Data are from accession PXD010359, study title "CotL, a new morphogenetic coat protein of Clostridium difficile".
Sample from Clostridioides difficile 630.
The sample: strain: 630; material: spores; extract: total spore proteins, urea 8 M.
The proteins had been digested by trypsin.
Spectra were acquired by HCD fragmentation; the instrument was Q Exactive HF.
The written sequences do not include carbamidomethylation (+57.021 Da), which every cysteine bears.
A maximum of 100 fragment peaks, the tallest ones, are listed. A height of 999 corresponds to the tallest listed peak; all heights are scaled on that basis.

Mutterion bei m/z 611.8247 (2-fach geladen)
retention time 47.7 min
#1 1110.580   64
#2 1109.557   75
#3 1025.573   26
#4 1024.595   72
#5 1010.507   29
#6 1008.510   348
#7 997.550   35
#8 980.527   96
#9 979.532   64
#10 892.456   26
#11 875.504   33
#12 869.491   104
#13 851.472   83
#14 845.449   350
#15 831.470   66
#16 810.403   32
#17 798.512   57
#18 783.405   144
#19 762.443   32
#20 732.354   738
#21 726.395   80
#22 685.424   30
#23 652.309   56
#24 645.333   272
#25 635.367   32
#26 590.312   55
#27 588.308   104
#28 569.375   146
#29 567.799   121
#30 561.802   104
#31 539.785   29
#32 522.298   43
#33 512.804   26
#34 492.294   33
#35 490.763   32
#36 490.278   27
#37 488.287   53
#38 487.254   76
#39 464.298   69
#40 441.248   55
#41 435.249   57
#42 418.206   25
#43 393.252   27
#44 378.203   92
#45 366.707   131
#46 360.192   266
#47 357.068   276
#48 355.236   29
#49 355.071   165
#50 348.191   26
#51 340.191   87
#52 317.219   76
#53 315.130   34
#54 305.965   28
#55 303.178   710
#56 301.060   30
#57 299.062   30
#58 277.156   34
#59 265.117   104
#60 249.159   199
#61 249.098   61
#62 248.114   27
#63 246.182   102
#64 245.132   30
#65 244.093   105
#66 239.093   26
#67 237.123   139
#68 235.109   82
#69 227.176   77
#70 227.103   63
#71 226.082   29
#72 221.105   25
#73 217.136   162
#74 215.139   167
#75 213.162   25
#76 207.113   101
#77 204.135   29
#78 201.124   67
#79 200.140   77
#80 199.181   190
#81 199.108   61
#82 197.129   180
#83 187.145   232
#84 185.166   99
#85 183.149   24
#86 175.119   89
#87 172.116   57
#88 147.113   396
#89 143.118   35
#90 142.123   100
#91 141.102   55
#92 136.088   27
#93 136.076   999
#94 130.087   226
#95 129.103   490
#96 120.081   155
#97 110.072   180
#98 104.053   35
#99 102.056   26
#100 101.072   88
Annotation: [(175.119, "y1 +R"), (303.178, "y2 +Q"), (418.206, "y3 +D"), (588.308, "y5 +GI"), (645.333, "y6 +G"), (845.449, "y8 +LS"), (1008.510, "y9 +Y"), (1109.557, "y10 +T"), (215.139, "b2 +IT"), (378.203, "b3 +Y"), (197.129, "b2-H2O"), (360.192, "b3-H2O"), (187.145, "a2"), (201.124, "int LS"), (237.123, "int TY-CO"), (244.093, "int DQ"), (249.159, "int YL-CO"), (265.117, "int TY"), (277.156, "int YL"), (101.072, "imm(Q)"), (136.076, "imm(Y)")]
Top hit: ITYLSGGIDQR [very strong]
Mods: none | Theoretical neutral mass: 1221.6354 Da | Error: -0.4 ppm | Intensity explained: 40% | Bond coverage: 8 of 10 | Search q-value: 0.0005 | From protein: CoA enzyme activase (CD630_17690, Q186X9) | Organism: Clostridioides difficile | Measured neutral mass: 1221.635 Da | Residues whose order the peaks leave open: L4-S5, G7-I8